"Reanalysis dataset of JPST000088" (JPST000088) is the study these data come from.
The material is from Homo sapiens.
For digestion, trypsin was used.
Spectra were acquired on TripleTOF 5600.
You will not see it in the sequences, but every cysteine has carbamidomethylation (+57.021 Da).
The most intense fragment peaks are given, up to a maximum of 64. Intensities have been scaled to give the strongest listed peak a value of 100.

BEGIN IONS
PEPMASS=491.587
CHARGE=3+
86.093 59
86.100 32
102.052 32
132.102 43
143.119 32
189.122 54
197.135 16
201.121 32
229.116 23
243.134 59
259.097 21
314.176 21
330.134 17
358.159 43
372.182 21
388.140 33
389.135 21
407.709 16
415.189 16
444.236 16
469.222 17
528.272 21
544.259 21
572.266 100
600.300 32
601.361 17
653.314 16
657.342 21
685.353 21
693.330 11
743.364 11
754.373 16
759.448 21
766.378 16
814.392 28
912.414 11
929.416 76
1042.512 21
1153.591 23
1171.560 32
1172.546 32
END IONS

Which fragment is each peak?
{"y_1": 132.102, "y_2": 189.122, "b_3": 314.176, "b_5": 572.266, "b_6": 685.353, "b_7": 814.392, "b_8": 929.416, "b_9": 1042.512, "b_10": 1171.560, "internal LEE": 372.182, "internal EEE": 388.140, "Imm-L/I": 86.100}

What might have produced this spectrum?
ALEEELEDLELGL
Assignment confidence: very high